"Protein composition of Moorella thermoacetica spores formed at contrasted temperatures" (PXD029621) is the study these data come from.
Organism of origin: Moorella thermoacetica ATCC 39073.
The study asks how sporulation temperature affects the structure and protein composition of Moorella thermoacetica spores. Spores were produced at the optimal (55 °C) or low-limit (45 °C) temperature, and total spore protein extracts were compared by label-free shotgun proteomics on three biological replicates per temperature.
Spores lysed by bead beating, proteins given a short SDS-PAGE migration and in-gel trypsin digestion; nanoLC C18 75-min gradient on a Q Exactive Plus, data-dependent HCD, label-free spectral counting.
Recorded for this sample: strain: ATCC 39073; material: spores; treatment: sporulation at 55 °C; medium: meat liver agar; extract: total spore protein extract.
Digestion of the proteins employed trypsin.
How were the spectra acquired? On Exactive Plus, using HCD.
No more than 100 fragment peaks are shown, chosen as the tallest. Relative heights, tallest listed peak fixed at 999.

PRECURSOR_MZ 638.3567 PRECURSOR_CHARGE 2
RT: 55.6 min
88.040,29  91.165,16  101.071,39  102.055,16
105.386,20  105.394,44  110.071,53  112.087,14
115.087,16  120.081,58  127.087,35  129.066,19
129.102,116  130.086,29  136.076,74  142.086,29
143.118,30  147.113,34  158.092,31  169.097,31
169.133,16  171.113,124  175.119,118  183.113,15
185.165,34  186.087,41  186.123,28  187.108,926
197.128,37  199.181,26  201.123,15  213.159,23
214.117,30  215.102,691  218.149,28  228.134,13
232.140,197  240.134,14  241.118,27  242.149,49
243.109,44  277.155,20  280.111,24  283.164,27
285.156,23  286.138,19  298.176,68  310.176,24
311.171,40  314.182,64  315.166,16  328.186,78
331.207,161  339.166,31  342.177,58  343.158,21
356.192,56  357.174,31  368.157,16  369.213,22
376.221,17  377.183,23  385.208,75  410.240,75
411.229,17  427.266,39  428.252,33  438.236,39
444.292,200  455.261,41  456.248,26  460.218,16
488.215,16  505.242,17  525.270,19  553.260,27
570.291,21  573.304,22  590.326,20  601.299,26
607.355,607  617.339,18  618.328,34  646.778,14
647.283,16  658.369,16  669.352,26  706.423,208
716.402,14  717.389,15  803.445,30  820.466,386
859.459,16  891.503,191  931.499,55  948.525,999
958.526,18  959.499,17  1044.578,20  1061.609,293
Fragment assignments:
175.12 y1
232.14 y2
331.21 y3
444.29 y4
607.36 y5
706.42 y6
820.47 y7
891.50 y8
948.53 y9
1061.61 y10
215.10 b2
328.19 b3
385.21 b4
456.25 b5
570.29 b6
669.35 b7
1044.58 b10
158.09 y1-17
314.18 y3-17
427.27 y4-17
590.33 y5-17
803.45 y7-17
931.50 y9-17
310.18 b3-18
438.24 b5-18
553.26 b6-17
88.04 a1
187.11 a2
428.25 a5
101.07 internal GA-28
129.07 internal GA
143.12 internal LG-28
171.11 internal LG
185.17 internal VL-28
186.09 internal AN
186.12 internal NV-28
213.16 internal VL
214.12 internal NV
242.15 internal LGA
243.11 internal GAN
277.16 internal YI
285.16 internal ANV
342.18 internal GANV
356.19 internal LGAN
376.22 internal VYI
377.18 internal NVY
112.09 R-17 immonium
136.08 Y immonium
ID: DVLGANVYIVGR
Match probability: 0.99
Other possibilities: none
Mods: none | Elemental formula: C57H94N16O17 | Calculated mass: 1274.6983 Da | Mass error: +0.4 ppm